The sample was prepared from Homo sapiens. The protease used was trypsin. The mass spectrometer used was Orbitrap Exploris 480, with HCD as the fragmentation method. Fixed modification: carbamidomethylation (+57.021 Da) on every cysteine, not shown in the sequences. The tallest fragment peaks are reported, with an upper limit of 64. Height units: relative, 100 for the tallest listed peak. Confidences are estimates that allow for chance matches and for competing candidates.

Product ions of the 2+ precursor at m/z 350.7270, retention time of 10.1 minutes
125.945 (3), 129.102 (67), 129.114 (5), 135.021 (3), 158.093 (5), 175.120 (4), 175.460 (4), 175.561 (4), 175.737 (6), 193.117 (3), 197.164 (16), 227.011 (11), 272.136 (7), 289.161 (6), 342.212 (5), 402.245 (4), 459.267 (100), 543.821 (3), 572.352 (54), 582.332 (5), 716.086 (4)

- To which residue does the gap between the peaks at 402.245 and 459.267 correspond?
  The peaks are 57.022 apart, matching glycine (G) with residue mass 57.021.

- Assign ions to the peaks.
  y1 175.120 | y3 289.161 | y4 402.245 | y5 459.267 | y6 572.352 | y1-NH3 158.093 | y3-NH3 272.136 | p-NH3++ 342.212 | imm R 129.114

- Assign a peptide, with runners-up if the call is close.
  KIGLGGR, probability 99%